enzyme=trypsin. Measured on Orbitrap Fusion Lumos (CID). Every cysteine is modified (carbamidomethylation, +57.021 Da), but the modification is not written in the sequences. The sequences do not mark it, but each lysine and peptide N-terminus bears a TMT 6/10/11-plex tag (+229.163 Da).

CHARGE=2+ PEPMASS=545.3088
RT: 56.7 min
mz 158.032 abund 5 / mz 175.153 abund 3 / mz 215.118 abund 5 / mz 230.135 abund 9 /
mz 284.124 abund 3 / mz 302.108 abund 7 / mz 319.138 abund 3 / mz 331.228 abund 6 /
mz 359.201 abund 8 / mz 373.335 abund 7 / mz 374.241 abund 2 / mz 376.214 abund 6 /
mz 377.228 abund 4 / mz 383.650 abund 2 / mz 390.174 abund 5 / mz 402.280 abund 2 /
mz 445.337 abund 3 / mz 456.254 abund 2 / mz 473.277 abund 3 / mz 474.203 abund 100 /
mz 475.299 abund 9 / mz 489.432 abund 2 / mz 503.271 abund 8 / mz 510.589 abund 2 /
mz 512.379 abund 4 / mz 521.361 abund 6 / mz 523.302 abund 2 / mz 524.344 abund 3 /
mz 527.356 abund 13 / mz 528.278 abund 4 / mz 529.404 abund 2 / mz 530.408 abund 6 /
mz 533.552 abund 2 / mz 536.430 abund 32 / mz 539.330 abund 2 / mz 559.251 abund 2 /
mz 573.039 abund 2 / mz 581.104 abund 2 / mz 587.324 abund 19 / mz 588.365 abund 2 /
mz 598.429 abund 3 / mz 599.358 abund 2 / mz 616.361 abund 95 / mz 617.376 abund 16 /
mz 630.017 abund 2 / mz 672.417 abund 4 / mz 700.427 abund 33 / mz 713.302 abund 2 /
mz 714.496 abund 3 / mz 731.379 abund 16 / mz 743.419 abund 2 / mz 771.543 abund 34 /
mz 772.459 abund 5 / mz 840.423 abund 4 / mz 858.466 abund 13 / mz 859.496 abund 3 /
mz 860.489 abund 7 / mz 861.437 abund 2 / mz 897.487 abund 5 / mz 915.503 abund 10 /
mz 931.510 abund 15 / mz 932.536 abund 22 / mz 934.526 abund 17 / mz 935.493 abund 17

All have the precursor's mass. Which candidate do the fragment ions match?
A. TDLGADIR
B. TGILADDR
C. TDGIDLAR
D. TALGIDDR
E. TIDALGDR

Option C, TDGIDLAR. Matched b and y ions stand at 3 for A, 2 for B, 5 for C, 2 for D and 2 for E.

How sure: 0.98
Ion assignments:
b1 331.228
b3 503.271
b4 616.361
b5 731.379
b7 915.503
y4-H2O 456.254
b7-H2O 897.487
a4 588.365